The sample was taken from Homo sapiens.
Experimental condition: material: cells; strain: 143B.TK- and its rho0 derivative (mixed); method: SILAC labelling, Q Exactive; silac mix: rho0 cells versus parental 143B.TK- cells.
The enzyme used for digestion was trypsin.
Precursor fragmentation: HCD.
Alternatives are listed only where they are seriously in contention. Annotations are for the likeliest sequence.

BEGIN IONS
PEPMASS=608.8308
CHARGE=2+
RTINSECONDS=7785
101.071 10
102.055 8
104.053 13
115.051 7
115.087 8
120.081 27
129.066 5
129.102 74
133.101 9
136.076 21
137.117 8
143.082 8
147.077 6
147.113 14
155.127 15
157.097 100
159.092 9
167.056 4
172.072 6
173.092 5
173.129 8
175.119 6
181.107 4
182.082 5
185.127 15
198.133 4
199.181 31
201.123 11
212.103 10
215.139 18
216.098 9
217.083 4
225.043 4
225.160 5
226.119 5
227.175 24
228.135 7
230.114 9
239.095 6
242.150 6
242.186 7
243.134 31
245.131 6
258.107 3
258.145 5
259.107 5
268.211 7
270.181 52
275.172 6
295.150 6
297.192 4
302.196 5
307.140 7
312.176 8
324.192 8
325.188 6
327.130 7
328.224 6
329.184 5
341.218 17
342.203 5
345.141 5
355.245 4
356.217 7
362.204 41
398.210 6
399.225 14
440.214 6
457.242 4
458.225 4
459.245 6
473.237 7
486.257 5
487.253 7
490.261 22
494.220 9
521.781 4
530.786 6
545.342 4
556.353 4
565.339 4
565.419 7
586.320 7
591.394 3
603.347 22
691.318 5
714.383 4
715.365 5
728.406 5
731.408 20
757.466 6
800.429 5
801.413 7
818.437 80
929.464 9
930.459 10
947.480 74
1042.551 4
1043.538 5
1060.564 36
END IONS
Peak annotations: imm Q = 101.07 | imm E = 102.06 | a1 = 129.10 | y1 = 147.11 | b1 = 157.10 | internal LE-CO = 215.14 | internal SQ = 216.10 | internal ES = 217.08 | internal QL = 242.15 | a2 = 242.19 | internal LE = 243.13 | y2-NH3 = 258.15 | b2 = 270.18 | y2 = 275.17 | internal ESQ-H2O = 327.13 | internal SQL = 329.18 | internal ESQ = 345.14 | y3 = 362.20 | b3 = 399.23 | internal SQLQ = 457.24 | internal LESQ = 458.23 | y4-NH3 = 473.24 | b4 = 486.26 | y4 = 490.26 | y9-H2O^2 = 521.78 | y9^2 = 530.79 | y5-NH3 = 586.32 | y5 = 603.35 | y6-NH3 = 714.38 | y6 = 731.41 | y7-H2O = 800.43 | y7-NH3 = 801.41 | y7 = 818.44 | y8-H2O = 929.46 | y8-NH3 = 930.46 | y8 = 947.48 | y9-H2O = 1042.55 | y9-NH3 = 1043.54 | y9 = 1060.56
Best hit: (carb)-LLESQLQSQK
Certainty: secure, 99%
Could also be: none in contention
Mods: carbamylation on the N-terminus
Theoretical neutral mass: 1215.6459 Da
Error: +0.9 ppm
Intensity explained: 61%
Protein: Unconventional myosin-Va (MYO5A, Q9Y4I1)
Order not fixed by the main ion series: none